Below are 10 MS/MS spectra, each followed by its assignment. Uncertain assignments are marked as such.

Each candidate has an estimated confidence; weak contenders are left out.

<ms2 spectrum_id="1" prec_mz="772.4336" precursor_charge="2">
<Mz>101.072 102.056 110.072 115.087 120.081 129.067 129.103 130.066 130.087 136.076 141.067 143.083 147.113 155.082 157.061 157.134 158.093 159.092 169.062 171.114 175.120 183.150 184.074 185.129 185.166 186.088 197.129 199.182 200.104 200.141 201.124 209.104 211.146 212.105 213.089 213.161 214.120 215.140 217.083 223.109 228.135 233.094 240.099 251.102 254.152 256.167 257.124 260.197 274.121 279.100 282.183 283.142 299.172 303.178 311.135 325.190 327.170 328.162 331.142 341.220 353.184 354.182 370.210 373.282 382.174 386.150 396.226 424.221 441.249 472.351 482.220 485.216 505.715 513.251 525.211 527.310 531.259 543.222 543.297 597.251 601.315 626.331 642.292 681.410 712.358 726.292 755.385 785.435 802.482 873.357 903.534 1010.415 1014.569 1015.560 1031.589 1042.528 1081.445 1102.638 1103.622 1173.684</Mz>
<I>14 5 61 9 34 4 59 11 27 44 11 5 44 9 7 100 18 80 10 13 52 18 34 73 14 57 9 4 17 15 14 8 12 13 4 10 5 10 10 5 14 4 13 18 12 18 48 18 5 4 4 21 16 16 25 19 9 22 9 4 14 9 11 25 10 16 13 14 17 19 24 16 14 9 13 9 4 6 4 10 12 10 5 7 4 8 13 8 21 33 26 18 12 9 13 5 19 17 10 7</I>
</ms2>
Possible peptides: {"AIANAAQTGSWVLIK as its M+1 isotope": 0.99}
Chemical formula: C70H115N19O20
Explained intensity: 41%
Source protein: Dynein heavy chain, cytoplasmic (ro-1, P45443)
Observed mass: 1542.853 Da (M+1 peak)
Assigned peaks: Imm-Q = 101.072, y1-H2O = 129.103, y1-NH3 = 130.087, y1 = 147.113, a2 = 157.134, Imm-W = 159.092, b2 = 185.129, b3 = 256.167, int ANA = 257.124, y2 = 260.197, int IAN = 299.172, int ANAA = 328.162, int GSW = 331.142, b4-NH3 = 353.184, b4 = 370.210, y3 = 373.282, b5-NH3 = 424.221, b5 = 441.249, y4 = 472.351, y10-NH3++ = 543.297, y7 = 802.482, y8 = 903.534, y9-NH3 = 1014.569, y9 = 1031.589, y10 = 1102.638

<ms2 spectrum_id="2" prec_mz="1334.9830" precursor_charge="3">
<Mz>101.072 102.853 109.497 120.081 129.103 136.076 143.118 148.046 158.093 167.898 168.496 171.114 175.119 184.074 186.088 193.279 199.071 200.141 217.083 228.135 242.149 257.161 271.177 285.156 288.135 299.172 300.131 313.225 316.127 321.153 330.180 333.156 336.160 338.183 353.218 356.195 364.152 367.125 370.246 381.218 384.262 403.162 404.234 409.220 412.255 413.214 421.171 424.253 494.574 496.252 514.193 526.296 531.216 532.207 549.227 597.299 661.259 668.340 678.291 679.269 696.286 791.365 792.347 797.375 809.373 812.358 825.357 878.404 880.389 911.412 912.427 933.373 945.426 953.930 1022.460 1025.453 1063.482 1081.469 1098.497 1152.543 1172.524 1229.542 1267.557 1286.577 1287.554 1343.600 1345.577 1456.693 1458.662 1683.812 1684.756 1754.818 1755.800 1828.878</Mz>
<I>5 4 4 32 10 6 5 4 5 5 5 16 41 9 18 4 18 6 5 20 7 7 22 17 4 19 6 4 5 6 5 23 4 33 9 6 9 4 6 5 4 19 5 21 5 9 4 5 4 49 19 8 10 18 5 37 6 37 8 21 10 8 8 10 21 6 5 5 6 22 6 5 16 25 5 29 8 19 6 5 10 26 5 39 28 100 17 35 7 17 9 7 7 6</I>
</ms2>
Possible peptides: {"QGFSEFLSGQANNNQGNLLGAVAGGILGGGFNNEATSAYR as its M+2 isotope": 0.50, "QGFSEFLSGQAN[Deamidated]NNQGNLLGAVAGGILGGGFNNEATSAYR as its M+1 isotope": 0.35, "QGFSEFLSGQANN[Deamidated]NQGNLLGAVAGGILGGGFNNEATSAYR as its M+1 isotope": 0.05}
The 1 Da shift has two readings: isotope or deamidation.
Source protein: NIMA-interacting protein TinC (NCU03125, Q7SFX0)
Observed mass: 4001.927 Da (M+2 peak)
Assigned peaks for the first candidate: a1 = 101.072, Imm-F = 120.081, Imm-Y = 136.076, int LG-CO = 143.118, a2 = 158.093, int LG = 171.114, y1 = 175.119, b2 = 186.088, int SE-H2O = 199.071, int NL-CO = 200.141, int SE = 217.083, int NL = 228.135, int LGA = 242.149, int GNL = 285.156, int GAVA = 299.172, int ANN = 300.131, b3-NH3 = 316.127, y2-NH3 = 321.153, b3 = 333.156, y2 = 338.183, int FSE = 364.152, b4-NH3 = 403.162, y3 = 409.220, int QGNL = 413.214, int GFSE = 421.171, y4 = 496.252, b5-H2O = 531.216, b5-NH3 = 532.207, b5 = 549.227, y5 = 597.299, y6 = 668.340, b6-H2O = 678.291, b6-NH3 = 679.269, b6 = 696.286, b7-H2O = 791.365, b7-NH3 = 792.347, y7 = 797.375, b7 = 809.373, b8-H2O = 878.404, y8 = 911.412, y9 = 1025.453, b10-H2O = 1063.482, b11 = 1152.543, y10 = 1172.524, y11 = 1229.542, y12 = 1286.577, y13 = 1343.600, y14 = 1456.693, y17 = 1683.812, y18 = 1754.818

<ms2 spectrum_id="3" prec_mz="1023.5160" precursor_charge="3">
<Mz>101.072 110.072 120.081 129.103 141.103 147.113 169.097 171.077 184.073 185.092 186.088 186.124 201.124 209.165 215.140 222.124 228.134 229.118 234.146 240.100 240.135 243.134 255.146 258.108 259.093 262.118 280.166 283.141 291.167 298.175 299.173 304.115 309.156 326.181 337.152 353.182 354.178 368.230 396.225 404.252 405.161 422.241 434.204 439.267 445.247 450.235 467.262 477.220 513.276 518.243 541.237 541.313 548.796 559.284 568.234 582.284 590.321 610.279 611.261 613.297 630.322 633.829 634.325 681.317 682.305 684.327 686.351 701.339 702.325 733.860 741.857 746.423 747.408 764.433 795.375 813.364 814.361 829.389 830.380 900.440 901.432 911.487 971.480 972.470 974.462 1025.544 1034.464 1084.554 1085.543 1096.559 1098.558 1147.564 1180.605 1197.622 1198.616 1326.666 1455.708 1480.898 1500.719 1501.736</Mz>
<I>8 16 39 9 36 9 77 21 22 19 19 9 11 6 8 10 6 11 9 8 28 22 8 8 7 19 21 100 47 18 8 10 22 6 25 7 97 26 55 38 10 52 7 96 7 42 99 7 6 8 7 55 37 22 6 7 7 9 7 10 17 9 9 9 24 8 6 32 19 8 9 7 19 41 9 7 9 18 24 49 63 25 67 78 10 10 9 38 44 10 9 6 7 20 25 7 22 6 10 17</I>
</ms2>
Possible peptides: {"APANLPSIFNATSTDIEQLLAAQ[Deamidated]C[Carbamidomethyl]HIGSK": 0.80, "APANLPSIFNATSTDIEQ[Deamidated]LLAAQC[Carbamidomethyl]HIGSK": 0.10}
The fragments leave the site open.
Source protein: Small ribosomal subunit protein uS11 (rps-0, Q01291)
Observed mass: 3067.526 Da
Assigned peaks for the first candidate: Imm-Q = 101.072, Imm-H = 110.072, Imm-F = 120.081, y1-H2O = 129.103, a2 = 141.103, y1 = 147.113, b2 = 169.097, int PS = 185.092, int AN = 186.088, int SI = 201.124, int IE-CO = 215.140, b3-H2O = 222.124, int NL = 228.134, int DI = 229.118, y2 = 234.146, int EQ-H2O = 240.100, b3 = 240.135, int IE = 243.134, int EQ = 258.108, int FN = 262.118, int LPS-H2O = 280.166, int PAN = 283.141, y3 = 291.167, int LPS = 298.175, int ANL = 299.173, int STD = 304.115, a4 = 326.181, b4-NH3 = 337.152, b4 = 354.178, int PANL = 396.225, y4 = 404.252, int TSTD = 405.161, int FNAT = 434.204, a5 = 439.267, int PSIF = 445.247, b5-NH3 = 450.235, b5 = 467.262, y5 = 541.313, int PSIFNA = 630.322, b7-NH3 = 634.325, y6-NH3 = 684.327, y6 = 701.339, b8-H2O = 746.423, b8-NH3 = 747.408, b8 = 764.433, y7-NH3 = 813.364, y7 = 830.380, y8 = 901.432, b9 = 911.487, y9 = 972.470, b10 = 1025.544, y10 = 1085.543, b11 = 1096.559, b12-NH3 = 1180.605, b12 = 1197.622, y11 = 1198.616, y12 = 1326.666, y13 = 1455.708, b15 = 1500.719

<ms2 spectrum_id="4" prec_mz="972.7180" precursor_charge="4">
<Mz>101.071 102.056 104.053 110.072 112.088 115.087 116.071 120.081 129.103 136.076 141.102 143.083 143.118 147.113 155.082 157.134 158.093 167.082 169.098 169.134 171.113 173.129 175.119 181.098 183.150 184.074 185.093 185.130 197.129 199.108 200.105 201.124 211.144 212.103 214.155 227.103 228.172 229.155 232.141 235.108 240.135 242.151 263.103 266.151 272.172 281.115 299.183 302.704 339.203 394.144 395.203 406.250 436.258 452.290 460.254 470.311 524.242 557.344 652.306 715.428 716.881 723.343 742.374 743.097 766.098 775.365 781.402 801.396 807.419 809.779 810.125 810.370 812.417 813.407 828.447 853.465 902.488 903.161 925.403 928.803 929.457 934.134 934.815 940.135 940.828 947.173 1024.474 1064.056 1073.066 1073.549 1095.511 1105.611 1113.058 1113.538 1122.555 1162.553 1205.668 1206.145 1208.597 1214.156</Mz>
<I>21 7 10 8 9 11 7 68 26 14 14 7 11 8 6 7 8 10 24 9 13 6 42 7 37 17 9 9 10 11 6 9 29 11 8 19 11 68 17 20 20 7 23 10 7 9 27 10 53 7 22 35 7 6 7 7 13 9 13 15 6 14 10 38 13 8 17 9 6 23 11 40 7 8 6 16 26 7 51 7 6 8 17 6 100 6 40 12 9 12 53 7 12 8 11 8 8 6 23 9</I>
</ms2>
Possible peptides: {"AARPGLS[Phospho]RQNS[Phospho]TATKEPSVAGTPLQIAVDSAQEYGR as its M+1 isotope": 0.15, "AARPGLSRQNS[Phospho]TAT[Phospho]KEPSVAGTPLQIAVDSAQEYGR as its M+1 isotope": 0.10, "AARPGLSRQNS[Phospho]T[Phospho]ATKEPSVAGTPLQIAVDSAQEYGR as its M+1 isotope": 0.10, "AARPGLSRQNSTATKEPS[Phospho]VAGT[Phospho]PLQIAVDSAQEYGR as its M+1 isotope": 0.10, "another sequence or form": 0.55}
The fragments leave the site open.
Observed mass: 3886.843 Da (M+1 peak)
Assigned peaks for the first candidate: Imm-Q = 101.071, Imm-E = 102.056, Imm-R-NH3 = 112.088, a2 = 115.087, Imm-Y = 136.076, b2 = 143.083, y1-NH3 = 158.093, y1 = 175.119, y2 = 232.141, b3 = 299.183, int PLQ = 339.203, y3 = 395.203, int PLQI = 452.290, y4 = 524.242, y5 = 652.306, y6 = 723.343, b15-H3PO4++ = 801.396, y7 = 810.370, y8 = 925.403, y9 = 1024.474, y10 = 1095.511, b10-H2O = 1113.538, y11 = 1208.597

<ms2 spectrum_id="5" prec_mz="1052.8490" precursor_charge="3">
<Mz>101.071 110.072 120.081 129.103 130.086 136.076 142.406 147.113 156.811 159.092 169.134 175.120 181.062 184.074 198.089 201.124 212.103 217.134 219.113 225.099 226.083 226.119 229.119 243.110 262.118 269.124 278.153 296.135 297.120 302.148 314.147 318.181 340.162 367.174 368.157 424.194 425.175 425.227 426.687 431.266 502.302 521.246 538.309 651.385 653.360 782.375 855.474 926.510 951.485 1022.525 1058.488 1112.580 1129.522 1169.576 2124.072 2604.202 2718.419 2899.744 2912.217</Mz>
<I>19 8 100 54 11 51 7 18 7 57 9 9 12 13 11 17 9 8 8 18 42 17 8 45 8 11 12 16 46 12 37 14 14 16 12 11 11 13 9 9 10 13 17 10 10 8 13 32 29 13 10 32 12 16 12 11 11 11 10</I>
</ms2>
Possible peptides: {"QNAAGPFFEGDKVSYADFVWAGFLLFMK as its M+1 isotope": 0.90}
Chemical formula: C152H211N33O39S
Explained intensity: 70%
Source protein: Uncharacterized protein (NCU02888, Q7SHL6)
Observed mass: 3155.525 Da (M+1 peak)
Assigned peaks: a1 = 101.071, Imm-F = 120.081, y1-H2O = 129.103, y1-NH3 = 130.086, Imm-Y = 136.076, y1 = 147.113, Imm-W = 159.092, b2-H2O = 225.099, b2-NH3 = 226.083, int AGP = 226.119, b2 = 243.110, y2 = 278.153, b3-H2O = 296.135, b3-NH3 = 297.120, int GPF = 302.148, b3 = 314.147, int GFL = 318.181, b4-H2O = 367.174, b4-NH3 = 368.157, b5-H2O = 424.194, b5-NH3 = 425.175, y3 = 425.227, int GFLL = 431.266, b6-H2O = 521.246, y4 = 538.309, y5 = 651.385, y7 = 855.474, y8 = 926.510, y9 = 1112.580

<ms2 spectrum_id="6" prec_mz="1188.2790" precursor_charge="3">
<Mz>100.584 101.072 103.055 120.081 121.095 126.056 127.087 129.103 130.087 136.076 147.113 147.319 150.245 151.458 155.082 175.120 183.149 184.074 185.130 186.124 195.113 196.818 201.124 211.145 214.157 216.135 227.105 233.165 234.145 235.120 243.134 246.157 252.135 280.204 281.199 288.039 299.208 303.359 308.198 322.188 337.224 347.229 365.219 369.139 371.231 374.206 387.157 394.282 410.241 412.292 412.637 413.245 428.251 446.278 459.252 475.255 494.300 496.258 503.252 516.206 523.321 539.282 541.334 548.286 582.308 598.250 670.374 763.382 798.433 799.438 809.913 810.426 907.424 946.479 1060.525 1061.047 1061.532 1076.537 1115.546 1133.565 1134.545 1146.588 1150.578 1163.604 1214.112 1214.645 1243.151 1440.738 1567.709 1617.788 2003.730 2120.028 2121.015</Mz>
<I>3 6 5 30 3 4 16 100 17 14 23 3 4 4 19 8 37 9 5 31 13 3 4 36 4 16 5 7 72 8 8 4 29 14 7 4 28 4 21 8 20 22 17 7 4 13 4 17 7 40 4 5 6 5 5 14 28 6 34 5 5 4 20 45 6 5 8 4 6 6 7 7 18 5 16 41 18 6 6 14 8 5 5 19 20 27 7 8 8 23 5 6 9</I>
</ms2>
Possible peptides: {"LGKIEEQFMGPPIPLYEPLEDGRNDNIFISK as its M+3 isotope": 0.90}
Chemical formula: C162H251N39O49S
Explained intensity: 55%
Source protein: Rab GDP dissociation inhibitor (NCU05288, Q7S909)
Observed mass: 3561.815 Da (M+3 peak)
Assigned peaks: Imm-Q = 101.072, Imm-F = 120.081, y1-H2O = 129.103, y1-NH3 = 130.087, Imm-Y = 136.076, y1 = 147.113, y2-H2O = 216.135, y2 = 234.145, int GPP = 252.135, b3-H2O = 281.199, b3 = 299.208, int PPI = 308.198, y3 = 347.229, int GPPI = 365.219, int PLY = 374.206, b4-H2O = 394.282, b4 = 412.292, int GKIE = 428.251, y4 = 494.300, int PLYE = 503.252, b5-H2O = 523.321, b5 = 541.334, y10++ = 582.308, b6 = 670.374, b7 = 798.433, b7 M+1 = 799.438, y16-H2O++ = 946.479, y18++ = 1060.525, b9 = 1076.537, b10-H2O = 1115.546, b10 = 1133.565, y10-NH3 = 1146.588, y10 = 1163.604, y21++ = 1214.112, b13 = 1440.738, y18 = 2120.028, y18 M+1 = 2121.015

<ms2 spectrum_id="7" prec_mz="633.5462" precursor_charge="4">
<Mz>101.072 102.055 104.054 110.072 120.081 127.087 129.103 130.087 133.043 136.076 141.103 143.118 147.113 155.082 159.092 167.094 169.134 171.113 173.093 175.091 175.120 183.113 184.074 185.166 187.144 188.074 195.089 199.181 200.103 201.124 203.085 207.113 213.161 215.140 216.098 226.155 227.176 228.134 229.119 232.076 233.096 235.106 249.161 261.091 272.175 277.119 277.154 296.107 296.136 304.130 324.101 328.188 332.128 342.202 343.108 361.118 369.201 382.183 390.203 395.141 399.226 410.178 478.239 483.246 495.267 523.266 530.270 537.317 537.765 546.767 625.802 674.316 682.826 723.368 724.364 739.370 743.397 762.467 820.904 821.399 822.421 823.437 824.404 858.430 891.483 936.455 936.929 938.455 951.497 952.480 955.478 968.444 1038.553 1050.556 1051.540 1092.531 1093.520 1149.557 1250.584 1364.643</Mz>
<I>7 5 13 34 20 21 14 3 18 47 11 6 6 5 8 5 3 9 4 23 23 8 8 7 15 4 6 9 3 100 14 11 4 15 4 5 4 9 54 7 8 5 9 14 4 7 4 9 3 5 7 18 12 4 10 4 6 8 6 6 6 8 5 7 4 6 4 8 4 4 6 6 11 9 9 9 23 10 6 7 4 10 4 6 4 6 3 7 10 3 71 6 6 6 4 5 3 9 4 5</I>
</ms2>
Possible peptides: {"DLVAMEAC[Carbamidomethyl]YINTGHPDFLNGHR as its M+1 isotope": 0.99}
Chemical formula: C109H164N32O34S2
Explained intensity: 69%
Source protein: Vacuolar protein sorting-associated protein 1 (NCU04100, Q7S7H9)
Observed mass: 2530.156 Da (M+1 peak)
Assigned peaks: Imm-E = 102.055, Imm-M = 104.054, Imm-H = 110.072, Imm-F = 120.081, Imm-C(cam) = 133.043, Imm-Y = 136.076, int VA-CO = 143.118, int GH-CO = 167.094, int VA = 171.113, int AM-CO = 175.091, y1 = 175.120, int LV-CO = 185.166, int GH = 195.089, a2 = 201.124, int AM = 203.085, int LV = 213.161, int NT = 216.098, int IN = 228.134, b2 = 229.119, int AC[Carbamidomethyl] = 232.076, int ME-CO = 233.096, int YI-CO = 249.161, int ME = 261.091, int YI = 277.154, int C[Carbamidomethyl]Y-CO = 296.107, int TGH = 296.136, int C[Carbamidomethyl]Y = 324.101, b3 = 328.188, int AME = 332.128, int EAC[Carbamidomethyl]-H2O = 343.108, int EAC[Carbamidomethyl] = 361.118, y3 = 369.201, int AC[Carbamidomethyl]Y = 395.141, b4 = 399.226, int NTGH = 410.178, y8++ = 478.239, y4 = 483.246, b5 = 530.270, y9-H2O++ = 537.765, y9++ = 546.767, y11++ = 625.802, y12-NH3++ = 674.316, y12++ = 682.826, y13++ = 739.370, y6 = 743.397, y14++ = 820.904, y14++ M+1 = 821.399, y7 = 858.430, y8-NH3 = 938.455, y8 = 955.478, y9 = 1092.531, y10 = 1149.557, y11 = 1250.584, y12 = 1364.643

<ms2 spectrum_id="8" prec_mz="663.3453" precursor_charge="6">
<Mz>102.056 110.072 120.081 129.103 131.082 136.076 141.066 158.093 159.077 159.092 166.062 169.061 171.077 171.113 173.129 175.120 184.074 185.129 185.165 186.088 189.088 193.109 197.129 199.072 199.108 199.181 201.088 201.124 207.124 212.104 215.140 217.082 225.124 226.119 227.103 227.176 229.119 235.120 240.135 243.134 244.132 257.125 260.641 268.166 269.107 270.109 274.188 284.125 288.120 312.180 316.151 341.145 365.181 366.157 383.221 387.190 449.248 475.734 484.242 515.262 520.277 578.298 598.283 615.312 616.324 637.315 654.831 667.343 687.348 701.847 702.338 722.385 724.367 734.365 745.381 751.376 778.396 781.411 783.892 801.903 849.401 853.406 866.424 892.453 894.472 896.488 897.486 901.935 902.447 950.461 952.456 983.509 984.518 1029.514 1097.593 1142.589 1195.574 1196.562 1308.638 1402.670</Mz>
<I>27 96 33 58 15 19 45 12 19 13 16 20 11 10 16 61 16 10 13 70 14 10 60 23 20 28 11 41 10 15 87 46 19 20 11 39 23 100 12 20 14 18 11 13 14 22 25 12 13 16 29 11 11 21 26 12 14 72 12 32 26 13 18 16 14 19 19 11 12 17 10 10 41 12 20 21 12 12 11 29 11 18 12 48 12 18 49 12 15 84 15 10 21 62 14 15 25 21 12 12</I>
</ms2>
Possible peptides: {"ELASEVLPHMPTAVDKPTLEHIGTVIGSTPEGFHAHR as its M+1 isotope": 0.90}
Chemical formula: C176H277N49O54S
Explained intensity: 38%
Source protein: 2-oxoglutarate dehydrogenase, mitochondrial (tca-7, Q7SC30)
Observed mass: 3974.028 Da (M+1 peak)
Assigned peaks: a1 = 102.056, Imm-H = 110.072, Imm-F = 120.081, y1-NH3 = 158.093, y1 = 175.120, a2 = 215.140, b2-H2O = 225.124, b2 = 243.134, y4++ = 260.641, int ASE-H2O = 270.109, int PEG = 284.125, int ASE = 288.120, y2 = 312.180, int SEV = 316.151, int PHM = 366.157, y3 = 383.221, int ASEV = 387.190, y8++ = 475.734, int PTAVD = 484.242, y4 = 520.277, int PTLEH = 578.298, y11++ = 598.283, y12++ = 654.831, y5 = 667.343, y6 = 724.367, y7 = 853.406, y8 = 950.461, y19++ = 1029.514, y11 = 1195.574, y12 = 1308.638

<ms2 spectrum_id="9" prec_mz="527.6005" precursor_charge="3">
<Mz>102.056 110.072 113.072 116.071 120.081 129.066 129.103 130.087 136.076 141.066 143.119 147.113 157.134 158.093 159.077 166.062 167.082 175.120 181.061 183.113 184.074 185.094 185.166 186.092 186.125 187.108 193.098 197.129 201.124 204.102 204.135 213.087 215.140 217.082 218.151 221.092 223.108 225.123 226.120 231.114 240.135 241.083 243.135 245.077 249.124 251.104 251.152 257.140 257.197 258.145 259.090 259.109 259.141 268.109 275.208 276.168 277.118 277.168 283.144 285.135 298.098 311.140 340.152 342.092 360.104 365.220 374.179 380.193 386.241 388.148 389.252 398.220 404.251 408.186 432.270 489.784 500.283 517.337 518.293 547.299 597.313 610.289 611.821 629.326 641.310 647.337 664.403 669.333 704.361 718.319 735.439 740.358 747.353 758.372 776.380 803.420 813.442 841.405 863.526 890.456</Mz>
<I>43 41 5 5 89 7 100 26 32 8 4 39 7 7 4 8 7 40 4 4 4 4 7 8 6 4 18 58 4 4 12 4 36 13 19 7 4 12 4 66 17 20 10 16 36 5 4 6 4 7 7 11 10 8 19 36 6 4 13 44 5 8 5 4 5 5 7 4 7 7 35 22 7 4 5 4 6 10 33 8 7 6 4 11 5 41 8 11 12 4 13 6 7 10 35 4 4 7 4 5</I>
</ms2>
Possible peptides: {"ELDEDDKAFLEKK as its M+1 isotope": 0.99}
Chemical formula: C69H110N16O26
Explained intensity: 33%
Source protein: Translation machinery associated TMA7 (NCU07972, Q7S913)
Observed mass: 1579.780 Da (M+1 peak)
Assigned peaks: a1 = 102.056, Imm-F = 120.081, y1-H2O = 129.103, y1-NH3 = 130.087, y1 = 147.113, a2 = 215.140, b2-H2O = 225.123, b2 = 243.135, y2-H2O = 257.197, y2 = 275.208, b3-H2O = 340.152, int DED-H2O = 342.092, int DED = 360.104, y3-H2O = 386.241, y3 = 404.251, y7++ = 432.270, y8++ = 489.784, y4 = 517.337, y9++ = 547.299, y10++ = 611.821, y5 = 664.403, y11++ = 669.333, y6 = 735.439, y7 = 863.526

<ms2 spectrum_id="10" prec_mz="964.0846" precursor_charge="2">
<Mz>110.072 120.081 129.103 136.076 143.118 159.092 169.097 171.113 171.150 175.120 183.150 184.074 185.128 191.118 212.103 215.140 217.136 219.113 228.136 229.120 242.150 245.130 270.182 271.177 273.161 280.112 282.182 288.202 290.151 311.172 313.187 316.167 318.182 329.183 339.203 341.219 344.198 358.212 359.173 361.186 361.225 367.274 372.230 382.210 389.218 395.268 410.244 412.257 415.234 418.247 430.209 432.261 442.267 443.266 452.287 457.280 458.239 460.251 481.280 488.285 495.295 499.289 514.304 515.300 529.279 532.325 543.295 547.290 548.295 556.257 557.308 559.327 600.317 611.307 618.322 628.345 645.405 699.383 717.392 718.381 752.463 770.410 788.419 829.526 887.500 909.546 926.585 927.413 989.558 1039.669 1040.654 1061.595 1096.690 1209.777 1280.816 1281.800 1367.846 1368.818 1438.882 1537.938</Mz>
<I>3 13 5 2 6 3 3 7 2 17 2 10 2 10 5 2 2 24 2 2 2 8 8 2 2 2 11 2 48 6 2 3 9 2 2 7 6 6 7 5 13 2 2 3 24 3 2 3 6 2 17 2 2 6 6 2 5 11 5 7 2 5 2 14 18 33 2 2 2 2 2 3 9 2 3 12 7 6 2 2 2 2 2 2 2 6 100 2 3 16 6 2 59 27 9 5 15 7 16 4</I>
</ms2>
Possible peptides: {"AFAVVASALGIPALLPFLR as its M+1 isotope": 0.99}
Chemical formula: C94H152N22O21
Explained intensity: 72%
Source protein: U2 snRNP component prp10 (NCU03042, Q7SDG6)
Observed mass: 1926.155 Da (M+1 peak)
Assigned peaks: Imm-F = 120.081, int AV-CO = 143.118, int PA = 169.097, int AV = 171.113, y1 = 175.120, int AL = 185.128, a2 = 191.118, int PF-CO = 217.136, b2 = 219.113, int ALG = 242.150, int PF = 245.130, int AVV = 270.182, y2-NH3 = 271.177, int IPA = 282.182, y2 = 288.202, b3 = 290.151, int FAV = 318.182, int VASA = 329.183, int GIPA = 339.203, int AVVA = 341.219, int LPF = 358.212, a4 = 361.225, b4 = 389.218, int IPAL = 395.268, y3-NH3 = 418.247, b5 = 488.285, y4-NH3 = 515.300, y4 = 532.325, b6 = 559.327, b7-H2O = 628.345, y5 = 645.405, b8-H2O = 699.383, b8 = 717.392, y7 = 829.526, b10 = 887.500, y8-NH3 = 909.546, y8 = 926.585, y9 = 1039.669, y10 = 1096.690, y11 = 1209.777, y12 = 1280.816, y13 = 1367.846, y14 = 1438.882, y15 = 1537.938

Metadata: Material from Neurospora crassa was analysed. Cleavage enzyme: trypsin. For these measurements the instrument was Q Exactive.